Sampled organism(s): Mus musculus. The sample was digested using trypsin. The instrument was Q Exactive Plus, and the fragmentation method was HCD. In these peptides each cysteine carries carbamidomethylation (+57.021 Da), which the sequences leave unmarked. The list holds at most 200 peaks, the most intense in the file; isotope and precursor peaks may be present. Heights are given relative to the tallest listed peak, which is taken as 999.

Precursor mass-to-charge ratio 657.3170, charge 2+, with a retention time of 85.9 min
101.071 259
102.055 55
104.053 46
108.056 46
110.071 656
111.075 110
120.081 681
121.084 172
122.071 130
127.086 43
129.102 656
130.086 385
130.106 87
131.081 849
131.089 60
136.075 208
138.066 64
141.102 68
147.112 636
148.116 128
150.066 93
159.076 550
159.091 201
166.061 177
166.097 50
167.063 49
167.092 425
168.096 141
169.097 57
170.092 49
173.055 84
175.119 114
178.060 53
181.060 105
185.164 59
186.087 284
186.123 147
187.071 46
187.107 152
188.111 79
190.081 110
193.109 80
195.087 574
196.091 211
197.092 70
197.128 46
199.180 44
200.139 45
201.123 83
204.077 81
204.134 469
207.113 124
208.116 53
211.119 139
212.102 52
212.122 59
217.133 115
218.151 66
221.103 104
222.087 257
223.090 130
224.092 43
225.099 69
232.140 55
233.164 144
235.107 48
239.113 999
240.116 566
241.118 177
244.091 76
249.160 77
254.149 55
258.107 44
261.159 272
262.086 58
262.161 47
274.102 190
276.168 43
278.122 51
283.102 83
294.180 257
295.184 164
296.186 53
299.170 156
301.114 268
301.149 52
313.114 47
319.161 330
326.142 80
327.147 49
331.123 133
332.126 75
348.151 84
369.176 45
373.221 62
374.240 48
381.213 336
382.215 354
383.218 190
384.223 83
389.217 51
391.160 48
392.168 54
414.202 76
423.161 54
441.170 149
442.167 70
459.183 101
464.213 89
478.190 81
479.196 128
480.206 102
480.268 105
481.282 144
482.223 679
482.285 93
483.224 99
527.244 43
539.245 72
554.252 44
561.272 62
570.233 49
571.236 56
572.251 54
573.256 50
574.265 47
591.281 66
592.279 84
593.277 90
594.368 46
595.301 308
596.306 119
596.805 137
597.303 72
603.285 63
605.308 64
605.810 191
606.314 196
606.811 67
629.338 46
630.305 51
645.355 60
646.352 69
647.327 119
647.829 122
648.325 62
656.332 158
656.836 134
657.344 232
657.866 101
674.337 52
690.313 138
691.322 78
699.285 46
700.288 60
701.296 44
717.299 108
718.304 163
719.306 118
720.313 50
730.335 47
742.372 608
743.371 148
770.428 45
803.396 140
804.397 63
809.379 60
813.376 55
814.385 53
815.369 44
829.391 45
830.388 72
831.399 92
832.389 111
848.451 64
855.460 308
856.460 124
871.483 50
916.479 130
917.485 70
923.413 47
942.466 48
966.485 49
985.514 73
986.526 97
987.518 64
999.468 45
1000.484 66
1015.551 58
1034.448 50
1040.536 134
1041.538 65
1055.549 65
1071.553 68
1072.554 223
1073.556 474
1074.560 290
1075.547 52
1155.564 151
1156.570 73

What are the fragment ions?
147.112  y1
204.134  y2
319.161  y3
482.223  y4
595.301  y5
742.372  y6
855.460  y7
1040.536  y9
1155.564  y10
159.076  b2
274.102  b3
331.123  b4
459.183  b5
129.102  y1-H2O
130.086  y1-NH3
186.123  y2-H2O
187.107  y2-NH3
301.149  y3-H2O
464.213  y4-H2O
966.485  y8-NH3
313.114  b4-H2O
441.170  b5-H2O
554.252  b6-H2O
131.081  a2
244.091  int. ADG
299.170  int. GQI
301.114  int. DGQ
374.240  int. IFI
389.217  int. QIF
539.245  int. FIYD
101.071  immonium Q
120.081  immonium F
136.075  immonium Y
121.084  immonium F+i
130.106  y1-H2O+i
131.089  y1-NH3+i
148.116  y1+i
483.224  y4+i
596.306  y5+i
743.371  y6+i
856.460  y7+i
1041.538  y9+i
1156.570  y10+i

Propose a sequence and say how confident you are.
1. SADGQIFIYDGK 0.90

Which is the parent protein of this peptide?
WD repeat-containing protein 1 (Wdr1, O88342), residues 208 to 219.

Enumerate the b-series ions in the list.
b2, b3, b4 and b5.